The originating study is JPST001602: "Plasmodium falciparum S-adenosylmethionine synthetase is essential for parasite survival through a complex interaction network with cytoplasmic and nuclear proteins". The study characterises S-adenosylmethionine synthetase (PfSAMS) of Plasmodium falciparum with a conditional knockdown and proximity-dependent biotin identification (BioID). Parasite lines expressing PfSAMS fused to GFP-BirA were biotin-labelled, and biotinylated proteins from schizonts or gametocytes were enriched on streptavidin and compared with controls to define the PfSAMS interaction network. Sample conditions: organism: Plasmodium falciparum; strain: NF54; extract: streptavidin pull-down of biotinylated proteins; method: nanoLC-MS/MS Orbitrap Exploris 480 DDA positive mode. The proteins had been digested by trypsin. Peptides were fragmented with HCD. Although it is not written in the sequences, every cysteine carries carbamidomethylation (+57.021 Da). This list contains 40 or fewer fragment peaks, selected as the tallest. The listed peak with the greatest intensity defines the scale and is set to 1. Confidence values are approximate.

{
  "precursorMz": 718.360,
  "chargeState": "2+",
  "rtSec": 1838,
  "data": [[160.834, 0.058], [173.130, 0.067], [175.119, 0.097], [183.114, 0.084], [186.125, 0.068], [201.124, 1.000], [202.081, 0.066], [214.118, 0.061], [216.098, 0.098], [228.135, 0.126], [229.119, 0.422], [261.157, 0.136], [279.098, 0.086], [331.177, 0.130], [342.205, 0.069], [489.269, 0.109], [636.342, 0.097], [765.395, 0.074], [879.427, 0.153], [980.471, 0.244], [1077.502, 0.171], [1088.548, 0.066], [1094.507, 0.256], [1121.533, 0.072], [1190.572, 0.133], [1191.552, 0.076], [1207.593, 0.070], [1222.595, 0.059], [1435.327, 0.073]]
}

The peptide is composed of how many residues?
Length: 12 residues.

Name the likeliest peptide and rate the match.
  DIINTNEFDINK - near certain

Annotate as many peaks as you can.
261.157	y2+
489.269	y4+
636.342	y5+
879.427	y7+
980.471	y8+
1094.507	y9+
1207.593	y10+
229.119	b2+
342.205	b3+
1077.502	y9-NH3+
1190.572	y10-NH3+
201.124	a2+
216.098	internal-NT
228.135	internal-IN

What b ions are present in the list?
b2 and b3.

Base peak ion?
The peak at m/z 201.124 is assigned to a2+, which represents the first 2 residues (DI), charge 1+, minus CO.